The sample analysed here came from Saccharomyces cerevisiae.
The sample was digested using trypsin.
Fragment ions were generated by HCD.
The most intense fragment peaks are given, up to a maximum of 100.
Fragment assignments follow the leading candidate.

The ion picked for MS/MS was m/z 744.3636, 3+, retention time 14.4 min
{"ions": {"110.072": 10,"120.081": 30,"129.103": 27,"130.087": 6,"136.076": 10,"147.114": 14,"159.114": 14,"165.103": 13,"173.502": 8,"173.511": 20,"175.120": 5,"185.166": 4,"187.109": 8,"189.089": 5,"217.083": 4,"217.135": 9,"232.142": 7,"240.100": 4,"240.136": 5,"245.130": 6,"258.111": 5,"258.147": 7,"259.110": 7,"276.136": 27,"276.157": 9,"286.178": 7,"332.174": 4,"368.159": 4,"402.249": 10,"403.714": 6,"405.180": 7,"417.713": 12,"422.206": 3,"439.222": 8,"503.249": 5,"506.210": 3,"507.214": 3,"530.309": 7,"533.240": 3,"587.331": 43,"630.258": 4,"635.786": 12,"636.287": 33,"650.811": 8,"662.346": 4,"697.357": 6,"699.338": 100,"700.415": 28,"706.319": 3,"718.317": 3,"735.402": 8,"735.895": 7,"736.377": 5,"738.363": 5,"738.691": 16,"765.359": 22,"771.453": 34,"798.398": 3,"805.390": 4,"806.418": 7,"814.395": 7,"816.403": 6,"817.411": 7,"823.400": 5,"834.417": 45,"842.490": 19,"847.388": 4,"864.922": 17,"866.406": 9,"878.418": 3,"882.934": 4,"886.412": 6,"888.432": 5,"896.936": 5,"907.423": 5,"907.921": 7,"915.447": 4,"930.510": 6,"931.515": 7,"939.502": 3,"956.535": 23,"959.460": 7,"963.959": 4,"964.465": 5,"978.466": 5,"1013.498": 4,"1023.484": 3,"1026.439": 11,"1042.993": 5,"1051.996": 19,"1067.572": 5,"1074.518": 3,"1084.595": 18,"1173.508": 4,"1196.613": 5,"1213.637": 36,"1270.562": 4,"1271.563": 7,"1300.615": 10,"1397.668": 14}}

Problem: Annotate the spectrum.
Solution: [(110.072, "immonium H"), (120.081, "immonium F"), (129.103, "y1-H2O"), (130.087, "y1-NH3"), (136.076, "immonium Y"), (147.114, "y1"), (258.147, "y2-H2O"), (276.157, "y2"), (332.174, "int PPH"), (417.713, "b8 2+"), (439.222, "y3"), (503.249, "b5"), (650.811, "y11 2+"), (697.357, "b7"), (699.338, "y12 2+"), (738.363, "prec-H2O 3+"), (738.691, "prec-NH3 3+"), (806.418, "a8"), (814.395, "b16-H2O 2+"), (823.400, "b16 2+"), (834.417, "b8"), (847.388, "y7"), (864.922, "y15 2+"), (896.936, "b17 2+"), (915.447, "y16 2+"), (978.466, "b18 2+"), (1023.484, "y18 2+"), (1042.993, "b19 2+"), (1051.996, "y19 2+"), (1074.518, "y9"), (1300.615, "y11"), (1397.668, "y12")]

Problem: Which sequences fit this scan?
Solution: KGESTPPHPPENLSSSFYEK - 99%

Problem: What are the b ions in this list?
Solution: b5, b7, b8, b16, b17, b18 and b19.